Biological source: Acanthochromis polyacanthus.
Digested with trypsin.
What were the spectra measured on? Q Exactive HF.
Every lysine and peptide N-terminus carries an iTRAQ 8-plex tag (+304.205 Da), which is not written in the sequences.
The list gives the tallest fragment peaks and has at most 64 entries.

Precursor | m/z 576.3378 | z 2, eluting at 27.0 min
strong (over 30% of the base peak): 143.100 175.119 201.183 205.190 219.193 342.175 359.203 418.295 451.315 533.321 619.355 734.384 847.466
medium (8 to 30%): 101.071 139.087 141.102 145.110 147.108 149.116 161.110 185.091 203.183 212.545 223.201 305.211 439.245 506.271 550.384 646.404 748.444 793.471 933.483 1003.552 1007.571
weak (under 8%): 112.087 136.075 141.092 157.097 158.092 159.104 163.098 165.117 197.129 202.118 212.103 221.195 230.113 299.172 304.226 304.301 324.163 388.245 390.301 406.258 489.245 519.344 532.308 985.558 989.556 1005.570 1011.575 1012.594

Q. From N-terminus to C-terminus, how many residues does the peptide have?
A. Number of residues: 7.

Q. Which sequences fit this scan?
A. IDIFPSR
Est. probability: 0.99

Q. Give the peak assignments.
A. imm(R-NH3) at 112.087, y1-NH3 at 158.092, y1 at 175.119, whole tag at 305.211, y3-NH3 at 342.175, y3 at 359.203, a1 at 390.301, b1 at 418.295, y4-NH3 at 489.245, y4 at 506.271, b2 at 533.321, y5 at 619.355, b3 at 646.404, y6 at 734.384, b4 at 793.471

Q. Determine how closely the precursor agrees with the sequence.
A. That is an error of -3.7 ppm, since the calculated m/z is 576.3399.

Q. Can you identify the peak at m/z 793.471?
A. That's b4 at m/z 793.471, in other words the first 4 residues (IDIF), charge 1+.